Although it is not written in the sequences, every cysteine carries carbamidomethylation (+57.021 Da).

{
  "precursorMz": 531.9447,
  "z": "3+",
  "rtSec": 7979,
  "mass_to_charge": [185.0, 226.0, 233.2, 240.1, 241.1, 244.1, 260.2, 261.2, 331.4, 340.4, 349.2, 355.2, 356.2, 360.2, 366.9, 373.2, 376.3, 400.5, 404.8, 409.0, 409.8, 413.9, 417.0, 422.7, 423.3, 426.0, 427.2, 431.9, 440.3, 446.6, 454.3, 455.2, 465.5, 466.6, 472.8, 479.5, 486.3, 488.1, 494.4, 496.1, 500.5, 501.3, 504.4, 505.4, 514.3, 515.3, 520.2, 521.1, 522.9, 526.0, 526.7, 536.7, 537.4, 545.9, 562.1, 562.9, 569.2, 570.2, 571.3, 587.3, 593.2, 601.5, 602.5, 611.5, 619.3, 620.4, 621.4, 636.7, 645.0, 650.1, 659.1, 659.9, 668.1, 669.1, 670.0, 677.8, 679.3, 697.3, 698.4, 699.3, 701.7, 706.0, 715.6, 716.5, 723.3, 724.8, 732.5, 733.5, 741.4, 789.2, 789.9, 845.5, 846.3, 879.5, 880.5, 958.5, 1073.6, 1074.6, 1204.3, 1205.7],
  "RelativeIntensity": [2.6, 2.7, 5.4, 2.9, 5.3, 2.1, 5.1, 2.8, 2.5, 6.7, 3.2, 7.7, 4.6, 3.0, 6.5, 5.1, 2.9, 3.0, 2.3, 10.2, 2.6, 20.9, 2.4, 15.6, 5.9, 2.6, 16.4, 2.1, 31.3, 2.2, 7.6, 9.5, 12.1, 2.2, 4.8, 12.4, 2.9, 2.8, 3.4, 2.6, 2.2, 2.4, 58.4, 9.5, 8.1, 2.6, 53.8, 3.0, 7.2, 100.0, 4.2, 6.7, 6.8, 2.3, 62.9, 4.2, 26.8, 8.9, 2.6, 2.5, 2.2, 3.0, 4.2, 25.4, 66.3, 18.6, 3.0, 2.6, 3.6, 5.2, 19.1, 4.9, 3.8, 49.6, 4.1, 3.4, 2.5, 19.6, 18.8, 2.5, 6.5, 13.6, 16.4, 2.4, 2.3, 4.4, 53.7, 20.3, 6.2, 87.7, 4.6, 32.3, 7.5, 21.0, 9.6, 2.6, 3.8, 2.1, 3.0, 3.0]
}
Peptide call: QEDVDKFLDMIIK
Certainty: secure
PTMs: none
Monoisotopic mass: 1592.8120 Da
Error: +0.2 ppm
Backbone bonds with an ion: 9 of 12
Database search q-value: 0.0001
From protein: Cell cycle protein GpsB (gpsB, P0CI74)
Protein's organism: Bacillus subtilis
Measured neutral mass: 1592.812 Da
Order not fixed by the main ion series: Q1-E2, M10-I11, I12-K13
Fragment ions:
- 526.0: p-H2O³⁺
- 619.3: y5
- 562.1: y9²⁺
- 504.4: y4
- 732.5: y6
- 669.1: y11²⁺
- 440.3: y7²⁺
- 569.2: b5-H2O
- 611.5: y10²⁺ or b10²⁺
- 879.5: y7
- 697.3: b6-H2O
- 659.1: b11-H2O²⁺
- 620.4: y5 M+1
- 715.6: b12-H2O²⁺
- 422.7: b7-H2O²⁺
- 479.5: b8-H2O²⁺
- 880.5: y7 M+1
- 455.2: b4-NH3
- 505.4: y4 M+1
- 366.9: y6²⁺
- 241.1: b2-NH3
- 260.2: y2
- 373.2: b3
- 240.1: b2-H2O
- 587.3: b5
- 545.9: b9²⁺

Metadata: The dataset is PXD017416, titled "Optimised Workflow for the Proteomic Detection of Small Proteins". Taxon: Bacillus subtilis subsp. subtilis str. 168. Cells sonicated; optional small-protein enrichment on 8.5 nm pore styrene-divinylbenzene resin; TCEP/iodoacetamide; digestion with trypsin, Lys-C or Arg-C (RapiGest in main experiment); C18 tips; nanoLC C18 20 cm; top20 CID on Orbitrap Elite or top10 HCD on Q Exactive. Experimental condition: strain: 168 trp+; material: cells; extract: trypsin digest; method: LTQ Orbitrap Elite, CID. Digestion was done with trypsin. Fragmentation was done with CID. MS2 resolution: low (0.5 m/z tolerance).